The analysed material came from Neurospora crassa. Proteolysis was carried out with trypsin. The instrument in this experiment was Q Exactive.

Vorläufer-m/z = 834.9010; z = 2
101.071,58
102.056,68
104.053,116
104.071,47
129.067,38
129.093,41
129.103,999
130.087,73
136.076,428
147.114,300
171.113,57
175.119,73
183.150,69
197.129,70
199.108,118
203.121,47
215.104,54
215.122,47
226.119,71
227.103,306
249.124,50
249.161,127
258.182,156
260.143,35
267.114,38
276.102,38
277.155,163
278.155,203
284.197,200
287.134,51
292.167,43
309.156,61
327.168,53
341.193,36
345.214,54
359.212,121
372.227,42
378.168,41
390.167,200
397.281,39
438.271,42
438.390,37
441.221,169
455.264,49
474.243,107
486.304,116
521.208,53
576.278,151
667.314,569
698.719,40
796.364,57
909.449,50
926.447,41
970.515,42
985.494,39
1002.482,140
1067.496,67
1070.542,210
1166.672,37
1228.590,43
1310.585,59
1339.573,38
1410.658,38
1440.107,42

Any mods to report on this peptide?
No modifications to list.

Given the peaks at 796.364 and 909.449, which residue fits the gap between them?
The residue matching the gap of 113.085 is leucine or isoleucine (L/I), residue mass 113.084.

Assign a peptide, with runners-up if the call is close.
KMVDQGTLEPEYMK [0.99]

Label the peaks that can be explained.
129.103 (y1-H2O) | 667.314 (y5) | 136.076 (Imm-Y) | 147.114 (y1) | 278.155 (y2) | 390.167 (internal PEY) | 441.221 (y3) | 1002.482 (b9) | 359.212 (b3) | 104.053 (Imm-M) | 474.243 (b4) | 130.087 (y1-NH3) | 102.056 (Imm-E) | 1067.496 (y9) | 1310.585 (y11) | 101.071 (Imm-Q) | 796.364 (y6) | 521.208 (internal PEYM) | 287.134 (internal QGT) | 909.449 (y7) | 1228.590 (b11) | 260.143 (b2)

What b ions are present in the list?
b2, b3, b4, b9 and b11.

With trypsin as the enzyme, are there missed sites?
Yes; the enzyme missed 1, after K1.